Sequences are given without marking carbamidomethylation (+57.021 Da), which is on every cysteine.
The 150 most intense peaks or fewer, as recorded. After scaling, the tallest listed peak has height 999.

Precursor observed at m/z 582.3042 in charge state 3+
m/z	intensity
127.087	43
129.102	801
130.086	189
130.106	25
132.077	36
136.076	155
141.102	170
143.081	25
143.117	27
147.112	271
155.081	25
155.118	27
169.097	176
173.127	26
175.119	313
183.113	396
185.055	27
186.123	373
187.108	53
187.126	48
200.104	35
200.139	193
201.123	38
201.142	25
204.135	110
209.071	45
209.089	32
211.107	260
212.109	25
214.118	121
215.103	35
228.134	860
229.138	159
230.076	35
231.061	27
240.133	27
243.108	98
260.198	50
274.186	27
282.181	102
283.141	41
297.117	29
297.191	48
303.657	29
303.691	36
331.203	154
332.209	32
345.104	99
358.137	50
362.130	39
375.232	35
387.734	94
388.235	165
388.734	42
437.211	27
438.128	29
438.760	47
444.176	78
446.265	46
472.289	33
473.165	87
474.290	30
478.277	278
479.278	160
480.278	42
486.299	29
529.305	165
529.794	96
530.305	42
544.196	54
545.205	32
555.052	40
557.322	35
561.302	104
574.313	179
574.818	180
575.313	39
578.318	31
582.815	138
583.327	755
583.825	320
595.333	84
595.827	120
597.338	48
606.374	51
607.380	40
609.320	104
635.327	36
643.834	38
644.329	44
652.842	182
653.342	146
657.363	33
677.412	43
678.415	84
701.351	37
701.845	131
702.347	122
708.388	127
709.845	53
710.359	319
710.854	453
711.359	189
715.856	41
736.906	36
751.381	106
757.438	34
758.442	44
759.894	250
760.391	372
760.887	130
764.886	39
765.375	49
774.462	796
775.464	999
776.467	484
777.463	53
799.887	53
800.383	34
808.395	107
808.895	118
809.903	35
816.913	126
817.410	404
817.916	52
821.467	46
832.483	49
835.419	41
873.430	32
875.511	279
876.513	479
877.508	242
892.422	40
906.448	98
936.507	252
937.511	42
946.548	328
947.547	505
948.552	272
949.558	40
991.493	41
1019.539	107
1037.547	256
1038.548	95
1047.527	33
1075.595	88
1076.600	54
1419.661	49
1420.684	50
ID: INVDDNQATPAKFGVR (0.99)
PTMs: none
Bond coverage: 9 of 15
Measured neutral mass: 1743.891 Da
Order not fixed by the main ion series: I1-N2, V3-Q7, F13-G14
Fragment matches: 175.119 -> y1 +R, 274.186 -> y2 +V, 478.277 -> y4 +FG, 606.374 -> y5 +K, 303.691 -> y5^2+, 677.412 -> y6 +A, 774.462 -> y7 +P, 387.734 -> y7^2+, 875.511 -> y8 +T, 946.548 -> y9 +A, 228.134 -> b2 +IN, 757.438 -> y7-17, 643.834 -> y12-17^2+, 211.107 -> b2-17, 200.139 -> a2, 297.191 -> internal PAK, 345.104 -> internal DDN, 358.137 -> internal DNQ, 473.165 -> internal DDNQ, 201.142 -> a2 isotope, 212.109 -> b2-17 isotope, 229.138 -> b2 isotope, 479.278 -> y4 isotope, 480.278 -> y4 2nd isotope, 607.380 -> y5 isotope

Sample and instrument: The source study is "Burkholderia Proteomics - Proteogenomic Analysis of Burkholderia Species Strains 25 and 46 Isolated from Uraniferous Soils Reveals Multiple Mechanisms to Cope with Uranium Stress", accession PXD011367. Sample: Burkholderia sp. H5.7(2011). The sample: strain: SRS-46; genome: SAMN08567954; material: cells; treatment: uranyl nitrate; dose: 1000 µM uranium; time: 1 day; medium: 4 M medium with 0.04% yeast extract. Digestion of the proteins employed trypsin. The instrument used was Q Exactive.